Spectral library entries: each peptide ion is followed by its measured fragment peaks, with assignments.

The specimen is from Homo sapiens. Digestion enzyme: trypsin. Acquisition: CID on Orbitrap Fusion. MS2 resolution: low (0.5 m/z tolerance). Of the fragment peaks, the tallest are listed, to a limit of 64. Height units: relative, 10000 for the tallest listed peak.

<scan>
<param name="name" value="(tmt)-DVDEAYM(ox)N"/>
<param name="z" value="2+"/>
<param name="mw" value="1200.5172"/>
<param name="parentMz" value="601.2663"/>
<mass>230.31 262.12 263.09 280.15 311.10 330.48 362.26 363.24 376.31 430.56 433.36 443.11 444.16 461.86 463.05 471.93 503.35 514.23 521.35 526.38 528.06 535.34 537.00 538.32 542.13 543.97 547.99 552.59 556.15 557.16 558.37 559.37 560.45 562.43 563.81 565.68 568.18 569.43 571.16 572.47 574.56 577.26 579.95 581.47 583.39 584.61 585.66 586.53 587.48 589.82 592.43 659.33 660.32 688.32 718.84 720.36 759.34 860.21 904.20 922.20 923.36 1069.33 1143.16 1144.15</mass>
<RelativeIntensity>258 323 230 1946 439 1323 1351 560 343 219 373 1797 461 3118 406 770 264 595 221 476 382 10000 602 214 198 262 243 454 402 302 197 389 500 220 197 1271 259 2306 255 1936 483 220 5591 280 1561 197 461 549 249 1407 2247 1157 251 1031 204 4319 3870 517 529 5874 999 2096 414 236</RelativeIntensity>
<annotation>"" "y2-H2O" "" "y2" "" "" "" "" "" "" "" "y3" "" "" "" "" "" "y4" "" "" "" "" "" "" "" "" "" "" "" "" "" "b3" "" "" "" "" "" "" "" "" "" "" "" "" "" "" "" "" "" "" "p-H2O^2" "" "" "b4" "" "" "b5" "" "" "b6" "b6 13C" "b7" "" ""</annotation>
</scan>
Est. probability: 0.99

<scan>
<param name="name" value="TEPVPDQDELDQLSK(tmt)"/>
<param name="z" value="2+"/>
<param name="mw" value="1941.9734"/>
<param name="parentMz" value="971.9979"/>
<mass>376.29 409.22 427.25 456.22 463.26 576.37 585.22 652.39 687.40 698.26 704.41 750.03 758.88 767.15 808.41 813.22 819.47 847.65 848.41 856.88 863.92 875.96 882.23 887.71 894.06 907.98 912.35 917.41 918.63 922.46 930.65 932.47 935.55 936.33 939.62 940.23 941.19 944.53 945.52 946.81 947.60 948.63 949.93 951.33 953.95 957.13 958.33 959.60 1009.28 1054.11 1061.33 1107.47 1124.06 1141.13 1176.38 1239.28 1250.38 1287.44 1304.55 1305.83 1419.96 1480.66 1516.77 1517.87</mass>
<RelativeIntensity>333 154 267 166 757 300 114 224 156 148 690 585 8745 121 156 304 661 227 123 10000 128 120 172 133 111 117 150 127 164 120 138 621 266 127 225 148 262 223 260 194 147 157 315 502 593 1954 129 125 158 202 520 121 116 149 484 184 150 135 330 116 206 145 3306 887</RelativeIntensity>
<annotation>"y1" "" "b4" "" "y2" "y3" "" "" "" "" "y4" "" "y11^2" "" "" "" "y5" "" "" "y13^2" "" "" "" "" "" "" "" "" "" "" "" "y6" "" "" "" "" "" "" "" "" "" "" "" "" "" "" "" "" "" "" "" "" "" "" "" "" "" "" "y9" "" "" "" "y11" "y11 13C"</annotation>
</scan>
Est. probability: 0.99